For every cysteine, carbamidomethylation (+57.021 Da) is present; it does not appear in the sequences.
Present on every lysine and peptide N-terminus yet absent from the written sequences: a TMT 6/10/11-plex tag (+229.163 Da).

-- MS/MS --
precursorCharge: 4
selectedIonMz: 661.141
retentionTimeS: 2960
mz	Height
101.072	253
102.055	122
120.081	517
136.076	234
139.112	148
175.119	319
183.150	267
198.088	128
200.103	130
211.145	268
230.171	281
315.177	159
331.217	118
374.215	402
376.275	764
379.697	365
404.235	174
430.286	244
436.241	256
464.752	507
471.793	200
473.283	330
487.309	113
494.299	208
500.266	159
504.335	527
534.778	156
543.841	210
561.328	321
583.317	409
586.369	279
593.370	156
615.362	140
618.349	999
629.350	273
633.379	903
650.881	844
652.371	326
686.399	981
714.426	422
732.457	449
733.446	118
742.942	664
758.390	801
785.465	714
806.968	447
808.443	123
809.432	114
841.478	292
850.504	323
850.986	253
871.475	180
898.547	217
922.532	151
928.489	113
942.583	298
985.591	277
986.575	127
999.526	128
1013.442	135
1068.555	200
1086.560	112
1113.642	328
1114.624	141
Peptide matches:
1) DGLKDVVDALQSPLVEQK (prob. 0.99)
Modified residues: only the fixed ones
Intensity explained: 41%
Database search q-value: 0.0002
Neutral mass: 2640.535 Da
Order not shown by the fragments: D1-D5, P13-L14
Interpreted peaks:
101.07 imm. Q
102.06 imm. E
230.17 whole tag
376.28 y1+
471.79 y6++
487.31 a3+
494.30 b5++
504.34 y2+
543.84 b6++
593.37 b7++
615.36 y3-H2O+
633.38 y3+
650.88 b8++
686.40 b9++
714.43 y4-H2O+
732.46 y4+
742.94 b10++
806.97 b11++
841.48 b12-H2O++
942.58 y6+

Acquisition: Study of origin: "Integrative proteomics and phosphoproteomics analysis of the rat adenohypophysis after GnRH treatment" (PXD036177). This sample is of Rattus norvegicus origin. Conditions of this sample: material: adenohypophysis; multiplexed conditions: negative control and GnRH (gonadorelin) treated. Proteins were subjected to digestion with trypsin. Fragment spectra were generated by HCD and measured on Q Exactive HF.